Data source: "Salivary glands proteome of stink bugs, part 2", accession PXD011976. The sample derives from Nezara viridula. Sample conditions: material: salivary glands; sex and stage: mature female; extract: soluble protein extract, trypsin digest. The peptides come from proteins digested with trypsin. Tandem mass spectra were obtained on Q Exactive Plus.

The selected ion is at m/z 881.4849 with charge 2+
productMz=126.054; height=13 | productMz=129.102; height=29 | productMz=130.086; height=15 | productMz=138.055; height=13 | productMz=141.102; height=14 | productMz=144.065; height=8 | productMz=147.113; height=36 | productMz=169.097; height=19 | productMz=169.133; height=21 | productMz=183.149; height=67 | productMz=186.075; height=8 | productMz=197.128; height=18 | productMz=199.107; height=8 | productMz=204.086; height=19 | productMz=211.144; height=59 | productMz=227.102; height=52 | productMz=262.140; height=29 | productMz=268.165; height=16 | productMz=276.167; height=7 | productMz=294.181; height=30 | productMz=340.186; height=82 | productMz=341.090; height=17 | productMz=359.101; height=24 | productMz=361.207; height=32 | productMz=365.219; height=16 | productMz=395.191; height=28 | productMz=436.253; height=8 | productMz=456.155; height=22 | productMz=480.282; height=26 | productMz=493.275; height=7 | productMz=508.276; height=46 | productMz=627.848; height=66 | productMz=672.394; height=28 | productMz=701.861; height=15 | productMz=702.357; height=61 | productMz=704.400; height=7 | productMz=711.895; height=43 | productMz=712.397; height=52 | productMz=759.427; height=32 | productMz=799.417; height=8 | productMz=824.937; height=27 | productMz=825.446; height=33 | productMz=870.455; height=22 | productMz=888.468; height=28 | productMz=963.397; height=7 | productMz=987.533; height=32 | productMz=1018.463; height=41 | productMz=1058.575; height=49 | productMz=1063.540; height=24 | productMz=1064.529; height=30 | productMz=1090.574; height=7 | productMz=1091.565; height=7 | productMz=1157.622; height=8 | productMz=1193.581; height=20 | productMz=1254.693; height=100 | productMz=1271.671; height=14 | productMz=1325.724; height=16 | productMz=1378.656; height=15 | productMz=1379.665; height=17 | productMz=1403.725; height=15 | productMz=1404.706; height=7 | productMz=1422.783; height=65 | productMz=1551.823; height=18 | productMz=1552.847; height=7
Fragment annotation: {"147.113": "y1", "262.140": "y2", "361.207": "y3", "672.394": "y6", "759.427": "y7", "888.468": "y8", "987.533": "y9", "1058.575": "y10", "1157.622": "y11", "1254.693": "y12", "627.848": "y12++", "1325.724": "y13", "1422.783": "y14", "711.895": "y14++", "1551.823": "y15", "824.937": "y16++", "211.144": "b2", "340.186": "b3", "508.276": "b5", "704.400": "b7", "1090.574": "b11", "129.102": "y1-H2O", "130.086": "y1-NH3", "870.455": "y8-H2O", "183.149": "a2", "480.282": "a5", "141.102": "internal-PA-CO", "169.097": "internal-PA", "169.133": "internal-PV-CO", "197.128": "internal-PV", "199.107": "internal-PT", "227.102": "internal-PE", "268.165": "internal-APV", "365.219": "internal-PAPV", "395.191": "internal-PEPA", "436.253": "internal-PAPVA", "712.397": "y14++ isotope", "825.446": "y16++ isotope"}
Top hit: LPEPAPVAVESPTIVDK 0.99
Calculated mass: 1760.9560 Da
Precursor error: -0.4 ppm
Bond coverage: 14 of 16
Source protein: glycogenin glucosyltransferase (NEZAVI_LOCUS9127, A0A9P0HD30)
Residues: 581-597
Taxon: Nezara viridula
Precursor neutral mass: 1760.955 Da